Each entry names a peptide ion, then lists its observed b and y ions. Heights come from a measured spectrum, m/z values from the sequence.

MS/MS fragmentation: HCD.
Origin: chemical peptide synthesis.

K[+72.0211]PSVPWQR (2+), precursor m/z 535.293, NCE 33
<p m="175.1190" h="12.4"/> "y1"
<p m="293.6584" h="4.8"/> "y4^2"
<p m="298.1761" h="22.7"/> "b2"
<p m="303.1775" h="2.0"/> "y2"
<p m="343.1927" h="0.9"/> "y5^2"
<p m="385.2082" h="17.8"/> "b3"
<p m="435.2350" h="19.7"/> "y7^2"
<p m="484.2766" h="7.5"/> "b4"
<p m="489.2568" h="3.8"/> "y3"
<p m="586.3096" h="100.0"/> "y4"
<p m="685.3780" h="14.2"/> "y5"
<p m="767.4086" h="0.4"/> "b6"
<p m="772.4100" h="58.0"/> "y6"
<p m="869.4628" h="86.7"/> "y7"
<p m="895.4672" h="0.5"/> "b7"

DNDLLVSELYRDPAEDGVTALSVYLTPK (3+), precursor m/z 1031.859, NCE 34
<p m="147.1128" h="15.7"/> "y1"
<p m="230.0771" h="24.0"/> "b2"
<p m="244.1656" h="53.0"/> "y2"
<p m="345.1041" h="100.0"/> "b3"
<p m="345.2133" h="30.6"/> "y3"
<p m="458.1881" h="37.7"/> "b4"
<p m="458.2973" h="4.1"/> "y4"
<p m="571.2722" h="20.7"/> "b5"
<p m="621.3607" h="11.9"/> "y5"
<p m="720.4291" h="6.7"/> "y6"
<p m="807.4611" h="10.9"/> "y7"
<p m="920.5452" h="10.2"/> "y8"
<p m="966.5073" h="4.5"/> "y18^2"
<p m="991.5823" h="12.7"/> "y9"
<p m="1048.0389" h="7.2"/> "y19^2"
<p m="1092.6299" h="28.9"/> "y10"
<p m="1212.6183" h="11.7"/> "y22^2"
<p m="1248.7198" h="6.9"/> "y12"
<p m="1262.1525" h="7.4"/> "y23^2"
<p m="1318.6399" h="12.5"/> "b24^2"
<p m="1318.6637" h="12.5"/> "b11"
<p m="1433.6907" h="13.5"/> "b12"
<p m="1660.8793" h="5.0"/> "y16"

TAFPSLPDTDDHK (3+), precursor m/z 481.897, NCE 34
<p m="147.1128" h="16.4"/> "y1"
<p m="173.0921" h="51.2"/> "b2"
<p m="284.1717" h="49.3"/> "y2"
<p m="308.1403" h="2.5"/> "y5^2"
<p m="320.1605" h="15.4"/> "b3"
<p m="399.1987" h="12.6"/> "y3"
<p m="414.1801" h="21.3"/> "y7^2"
<p m="470.7222" h="4.2"/> "y8^2"
<p m="514.2256" h="6.5"/> "y4"
<p m="562.7646" h="11.2"/> "y10^2"
<p m="615.2733" h="25.2"/> "y5"
<p m="730.3002" h="20.1"/> "y6"
<p m="827.3530" h="100.0"/> "y7"
<p m="940.4371" h="9.9"/> "y8"
<p m="1027.4691" h="20.5"/> "y9"
<p m="1124.5219" h="4.0"/> "y10"

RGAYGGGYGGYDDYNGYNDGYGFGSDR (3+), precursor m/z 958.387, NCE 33
<p m="175.1190" h="40.5"/> "y1"
<p m="377.1779" h="7.4"/> "y3"
<p m="434.1994" h="42.9"/> "y4"
<p m="448.2303" h="11.8"/> "b4"
<p m="505.2518" h="8.1"/> "b5"
<p m="562.2732" h="5.8"/> "b6"
<p m="581.2678" h="12.6"/> "y5"
<p m="619.2947" h="17.1"/> "b7"
<p m="638.2892" h="76.1"/> "y6"
<p m="782.3580" h="34.8"/> "b8"
<p m="801.3526" h="20.9"/> "y7"
<p m="839.3795" h="23.9"/> "b9"
<p m="858.3741" h="64.8"/> "y8"
<p m="893.8582" h="8.1"/> "b17^2"
<p m="896.4009" h="42.0"/> "b10"
<p m="973.4010" h="36.8"/> "y9"
<p m="1059.4642" h="24.2"/> "b11"
<p m="1087.4440" h="52.8"/> "y10"
<p m="1174.4912" h="25.2"/> "b12"
<p m="1250.5072" h="15.9"/> "y11"
<p m="1289.5182" h="100.0"/> "b13"
<p m="1307.5287" h="25.6"/> "y12"
<p m="1452.5815" h="14.5"/> "b14"

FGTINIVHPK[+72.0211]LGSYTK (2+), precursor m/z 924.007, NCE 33
<p m="147.1128" h="17.4"/> "y1"
<p m="205.0972" h="10.0"/> "b2"
<p m="248.1605" h="18.7"/> "y2"
<p m="306.1448" h="24.6"/> "b3"
<p m="411.2238" h="7.2"/> "y3"
<p m="533.2719" h="6.9"/> "b5"
<p m="555.2773" h="12.9"/> "y5"
<p m="601.3324" h="6.5"/> "y10^2"
<p m="646.3559" h="7.9"/> "b6"
<p m="668.3614" h="10.8"/> "y6"
<p m="868.4775" h="9.3"/> "y7"
<p m="882.4832" h="12.3"/> "b8"
<p m="965.5302" h="100.0"/> "y8"
<p m="1102.5891" h="31.5"/> "y9"
<p m="1201.6576" h="29.3"/> "y10"
<p m="1314.7416" h="8.0"/> "y11"
<p m="1428.7845" h="18.8"/> "y12"

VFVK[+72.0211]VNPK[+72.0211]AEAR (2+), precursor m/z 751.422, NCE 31
<p m="175.1190" h="45.1"/> "y1"
<p m="246.1561" h="18.1"/> "y2"
<p m="247.1441" h="85.3"/> "b2"
<p m="346.2125" h="15.7"/> "b3"
<p m="375.1987" h="7.9"/> "y3"
<p m="446.2358" h="11.8"/> "y4"
<p m="546.3286" h="27.7"/> "b4"
<p m="564.3266" h="1.2"/> "b9^2"
<p m="578.8196" h="5.6"/> "y9^2"
<p m="628.3539" h="2.6"/> "y10^2"
<p m="628.8479" h="3.5"/> "b10^2"
<p m="645.3970" h="2.7"/> "b5"
<p m="646.3519" h="2.0"/> "y5"
<p m="743.4046" h="78.2"/> "y6"
<p m="759.4399" h="0.5"/> "b6"
<p m="857.4476" h="100.0"/> "y7"
<p m="1156.6321" h="47.6"/> "y9"
<p m="1255.7004" h="32.9"/> "y10"
<p m="1256.6885" h="14.1"/> "b10"
<p m="1327.7256" h="1.1"/> "b11"
<p m="1402.7689" h="0.3"/> "y11"

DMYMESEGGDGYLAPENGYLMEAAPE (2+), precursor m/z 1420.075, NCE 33
<p m="148.0604" h="2.0"/> "y1"
<p m="245.1132" h="100.0"/> "y2"
<p m="247.0747" h="5.3"/> "b2"
<p m="316.1503" h="7.6"/> "y3"
<p m="410.1380" h="10.8"/> "b3"
<p m="541.1785" h="2.9"/> "b4"
<p m="670.2211" h="3.2"/> "b5"
<p m="757.2531" h="1.5"/> "b6"
<p m="943.3172" h="0.9"/> "b8"
<p m="1172.3871" h="1.8"/> "b11"
<p m="1320.5776" h="0.7"/> "y12"
<p m="1335.4504" h="1.7"/> "b12"
<p m="1519.5715" h="1.0"/> "b14"

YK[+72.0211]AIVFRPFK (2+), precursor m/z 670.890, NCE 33
<p m="147.1128" h="32.7"/> "y1"
<p m="294.1812" h="6.9"/> "y2"
<p m="364.1867" h="39.7"/> "b2"
<p m="391.2340" h="7.5"/> "y3"
<p m="435.2238" h="34.4"/> "b3"
<p m="524.3029" h="49.5"/> "b8^2"
<p m="547.3351" h="5.3"/> "y4"
<p m="548.3079" h="4.3"/> "b4"
<p m="589.3582" h="8.9"/> "y9^2"
<p m="694.4035" h="17.0"/> "y5"
<p m="793.4719" h="39.0"/> "y6"
<p m="906.5560" h="36.7"/> "y7"
<p m="977.5931" h="100.0"/> "y8"
<p m="1177.7092" h="6.0"/> "y9"

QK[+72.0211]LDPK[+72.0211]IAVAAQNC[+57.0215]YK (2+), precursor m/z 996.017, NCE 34
<p m="147.1128" h="24.8"/> "y1"
<p m="310.1761" h="14.2"/> "y2"
<p m="329.1819" h="100.0"/> "b2"
<p m="442.2660" h="33.9"/> "b3"
<p m="557.2930" h="19.3"/> "b4"
<p m="854.4618" h="5.4"/> "b6"
<p m="967.5459" h="8.1"/> "b7"

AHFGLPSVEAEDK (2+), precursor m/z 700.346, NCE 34
<p m="147.1128" h="7.4"/> "y1"
<p m="209.1033" h="100.0"/> "b2"
<p m="262.1397" h="15.8"/> "y2"
<p m="312.1686" h="1.1"/> "b6^2"
<p m="356.1717" h="26.8"/> "b3"
<p m="391.1823" h="3.8"/> "y3"
<p m="413.1932" h="19.0"/> "b4"
<p m="462.2195" h="16.7"/> "y4"
<p m="526.2772" h="15.3"/> "b5"
<p m="591.2620" h="13.0"/> "y5"
<p m="664.8277" h="6.1"/> "y12^2"
<p m="690.3304" h="4.3"/> "y6"
<p m="777.3625" h="4.0"/> "y7"
<p m="809.4304" h="1.1"/> "b8"
<p m="874.4153" h="68.1"/> "y8"
<p m="938.4730" h="3.5"/> "b9"
<p m="987.4993" h="7.8"/> "y9"
<p m="1009.5101" h="2.8"/> "b10"
<p m="1044.5208" h="28.0"/> "y10"
<p m="1138.5527" h="2.1"/> "b11"
<p m="1191.5892" h="38.0"/> "y11"

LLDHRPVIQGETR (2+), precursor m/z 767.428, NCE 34
<p m="175.1190" h="8.7"/> "y1"
<p m="276.1666" h="20.8"/> "y2"
<p m="462.2307" h="1.2"/> "y4"
<p m="479.2613" h="1.2"/> "b4"
<p m="528.3015" h="2.0"/> "y9^2"
<p m="590.2892" h="1.0"/> "y5"
<p m="596.8309" h="100.0"/> "y10^2"
<p m="629.8488" h="1.2"/> "b11^2"
<p m="635.3624" h="4.8"/> "b5"
<p m="703.3734" h="2.4"/> "y6"
<p m="899.4945" h="27.7"/> "y8"
<p m="944.5676" h="1.3"/> "b8"
<p m="1072.6262" h="1.7"/> "b9"
<p m="1129.6477" h="1.0"/> "b10"
<p m="1258.6902" h="6.9"/> "b11"

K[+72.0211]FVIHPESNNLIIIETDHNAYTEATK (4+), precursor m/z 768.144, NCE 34
<p m="147.1128" h="31.3"/> "y1"
<p m="248.1605" h="38.5"/> "y2"
<p m="319.1976" h="30.8"/> "y3"
<p m="348.1918" h="42.4"/> "b2"
<p m="447.2602" h="51.0"/> "b3"
<p m="462.2529" h="5.7"/> "b7^2"
<p m="505.7689" h="4.0"/> "b8^2"
<p m="517.7487" h="26.4"/> "y9^2"
<p m="549.2878" h="14.5"/> "y5"
<p m="560.3442" h="14.4"/> "b4"
<p m="562.7904" h="26.8"/> "b9^2"
<p m="575.2622" h="5.0"/> "y10^2"
<p m="619.8118" h="100.0"/> "b10^2"
<p m="625.7860" h="35.0"/> "y11^2"
<p m="676.3539" h="24.3"/> "b11^2"
<p m="690.3073" h="48.7"/> "y12^2"
<p m="697.4032" h="47.3"/> "b5"
<p m="712.3512" h="17.3"/> "y6"
<p m="746.8494" h="59.1"/> "y13^2"
<p m="783.3883" h="22.4"/> "y7"
<p m="791.7238" h="11.4"/> "y21^3"
<p m="803.3914" h="71.4"/> "y14^2"
<p m="837.4101" h="7.1"/> "y22^3"
<p m="859.9334" h="40.2"/> "y15^2"
<p m="897.4312" h="34.1"/> "y8"
<p m="908.1276" h="6.7"/> "y24^3"
<p m="916.4755" h="6.5"/> "y16^2"
<p m="923.4985" h="12.7"/> "b7"
<p m="1010.5306" h="6.9"/> "b8"
<p m="1034.4901" h="28.7"/> "y9"
<p m="1074.0344" h="5.8"/> "y19^2"
<p m="1124.5735" h="34.2"/> "b9"
<p m="1149.5171" h="22.4"/> "y10"
<p m="1187.0820" h="13.4"/> "y21^2"
<p m="1238.6165" h="56.1"/> "b10"
<p m="1250.5648" h="37.1"/> "y11"
<p m="1351.7004" h="28.7"/> "b11"
<p m="1379.6074" h="41.9"/> "y12"
<p m="1464.7845" h="9.7"/> "b12"
<p m="1492.6914" h="27.9"/> "y13"
<p m="1605.7755" h="19.3"/> "y14"

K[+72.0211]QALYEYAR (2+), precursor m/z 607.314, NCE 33
<p m="175.1190" h="13.1"/> "y1"
<p m="246.1561" h="3.2"/> "y2"
<p m="329.1819" h="23.9"/> "b2"
<p m="400.2191" h="20.5"/> "b3"
<p m="409.2194" h="12.2"/> "y3"
<p m="513.3031" h="1.8"/> "b4"
<p m="520.2584" h="0.9"/> "b8^2"
<p m="538.2620" h="10.9"/> "y4"
<p m="701.3253" h="30.8"/> "y5"
<p m="814.4094" h="29.3"/> "y6"
<p m="885.4465" h="100.0"/> "y7"
<p m="1013.5051" h="22.9"/> "y8"